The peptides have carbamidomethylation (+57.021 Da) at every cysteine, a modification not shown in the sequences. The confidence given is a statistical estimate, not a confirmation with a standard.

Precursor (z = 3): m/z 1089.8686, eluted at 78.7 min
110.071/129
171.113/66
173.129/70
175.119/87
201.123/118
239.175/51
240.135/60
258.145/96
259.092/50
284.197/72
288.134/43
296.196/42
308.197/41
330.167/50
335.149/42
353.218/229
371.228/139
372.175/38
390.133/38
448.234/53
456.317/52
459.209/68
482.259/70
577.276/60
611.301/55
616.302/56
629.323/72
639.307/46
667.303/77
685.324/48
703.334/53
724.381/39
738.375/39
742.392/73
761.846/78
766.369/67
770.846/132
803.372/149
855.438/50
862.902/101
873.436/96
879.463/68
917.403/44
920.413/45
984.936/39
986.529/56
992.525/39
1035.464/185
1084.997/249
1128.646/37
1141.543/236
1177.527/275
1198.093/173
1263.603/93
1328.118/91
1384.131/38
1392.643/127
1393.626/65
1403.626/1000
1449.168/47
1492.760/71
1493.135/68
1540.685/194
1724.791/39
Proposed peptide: LGISLEEMLLVTEDALHPEPYNPEEICR
Match probability: 0.99
Also possible: none found
Modified residues: only the fixed ones
Molecular formula: C143H227N35O48S2
Calculated monoisotopic mass: 3266.5839 Da
Mass error: +0.0 ppm
Backbone bonds with an ion: 22 of 27
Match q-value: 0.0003
Source protein: N-acetylgalactosamine kinase (GALK2, Q01415)
Location: 275-302
Neutral mass: 3266.584 Da
Order taken from the database: L1-G2, A15-L16, P18-E19, P20-Y21, P23-E24
Peak labels:
H immonium 110.071
b2 171.113
int(IS-CO) 173.129
y1 175.119
int(IS) 201.123
int(GIS-H2O) 240.135
int(GIS) 258.145
int(EE) 259.092
b3 284.197
int(SLE) 330.167
y2 335.149
b4-H2O 353.218
b4 371.228
int(LEE) 372.175
int(EEM) 390.133
y3 448.234
y7^2+ 459.209
y4 577.276
b7-H2O 724.381
b7 742.392
y12-H2O^2+ 761.846
y12^2+ 770.846
y6 803.372
b8-H2O 855.438
y14^2+ 862.902
b8 873.436
y7 917.403
y15^2+ 920.413
y16^2+ 984.936
b9 986.529
y17^2+ 1035.464
y18^2+ 1084.997
y19^2+ 1141.543
y9 1177.527
y20^2+ 1198.093
y21^2+ 1263.603
y22^2+ 1328.118
y23-NH3^2+ 1384.131
y23^2+ 1392.643
y11 1403.626
y24^2+ 1449.168
y12 1540.685
y14 1724.791

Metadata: This sample is of Homo sapiens origin. Recorded for this sample: run type: fraction series; material: kidney cortex biopsy, pooled; fraction: gel slice 14. Digestion protease: trypsin. Acquired on Q Exactive HF.